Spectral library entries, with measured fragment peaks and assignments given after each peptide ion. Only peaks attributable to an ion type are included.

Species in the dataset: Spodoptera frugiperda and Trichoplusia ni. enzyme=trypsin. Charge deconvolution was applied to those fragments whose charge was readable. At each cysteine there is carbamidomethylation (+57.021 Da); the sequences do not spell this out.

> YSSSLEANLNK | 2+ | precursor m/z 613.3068
m=129.102 i=0.061 y1-H2O
m=136.076 i=1.000 imm Y
m=223.108 i=0.581 a2
m=233.092 i=0.167 b2-H2O
m=251.103 i=0.302 b2
m=261.156 i=0.152 y2
m=320.123 i=0.070 b3-H2O
m=374.242 i=0.061 y3
m=407.162 i=0.040 b4-H2O
m=488.285 i=0.147 y4
m=559.323 i=0.222 y5
m=670.351 i=0.047 y6-H2O
m=688.361 i=0.413 y6
m=801.447 i=0.258 y7
m=888.485 i=0.265 y8
m=975.512 i=0.800 y9
m=1062.548 i=0.492 y10
How sure: 99%

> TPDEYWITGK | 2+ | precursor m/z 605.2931
m=129.102 i=0.137 y1-H2O
m=130.086 i=0.091 y1-NH3
m=136.076 i=0.093 imm Y
m=147.113 i=0.171 y1
m=159.092 i=0.318 imm W
m=171.113 i=0.208 a2
m=185.091 i=0.029 int(PD-CO)
m=186.124 i=0.030 y2-H2O
m=199.108 i=0.091 b2
m=204.134 i=0.236 y2
m=213.087 i=0.158 int(PD)
m=215.140 i=0.022 int(IT)
m=245.075 i=0.034 int(DE)
m=305.182 i=0.353 y3
m=314.135 i=0.094 b3
m=342.131 i=0.135 int(PDE)
m=408.141 i=0.111 int(DEY)
m=418.266 i=0.129 y4
m=425.167 i=0.035 b4-H2O
m=505.192 i=0.051 int(PDEY)
m=767.408 i=0.230 y6
m=804.361 i=0.053 int(PDEYWI)
m=896.455 i=0.276 y7
m=1011.481 i=0.736 y8
m=1108.532 i=1.000 y9
How sure: 99%

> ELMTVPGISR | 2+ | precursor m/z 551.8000
m=155.082 i=0.010 int(PG)
m=173.129 i=0.032 int(TV-CO)
m=175.119 i=0.028 y1
m=197.129 i=0.034 int(VP)
m=201.123 i=0.016 int(TV)
m=205.101 i=0.022 int(MT-CO)
m=215.086 i=0.062 int(MT-H2O)
m=215.139 i=0.224 a2
m=225.124 i=0.039 b2-H2O
m=233.096 i=0.027 int(MT)
m=243.134 i=0.132 b2
m=262.153 i=0.017 y2
m=356.164 i=0.054 b3-H2O
m=374.174 i=0.028 b3
m=432.256 i=0.025 y4
m=457.212 i=0.100 b4-H2O
m=475.222 i=0.018 b4
m=512.283 i=0.054 y5-NH3
m=529.310 i=1.000 y5
m=556.278 i=0.019 b5-H2O
m=628.378 i=0.155 y6
m=729.426 i=0.357 y7
m=842.451 i=0.017 y8-H2O
m=860.467 i=0.358 y8
How sure: 99%

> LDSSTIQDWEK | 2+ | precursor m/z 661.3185
m=129.102 i=0.285 y1-H2O
m=147.113 i=0.269 y1
m=201.124 i=0.504 a2
m=229.118 i=0.691 b2
m=276.158 i=0.095 y2
m=357.176 i=0.124 int(IQD)
m=462.236 i=0.252 y3
m=486.224 i=0.074 b5-H2O
m=577.260 i=0.393 y4
m=688.302 i=0.106 y5-NH3
m=705.317 i=0.668 y5
m=818.409 i=0.426 y6
m=919.455 i=0.469 y7
m=1006.490 i=0.282 y8
m=1093.517 i=1.000 y9
m=1208.544 i=0.803 y10
How sure: 99%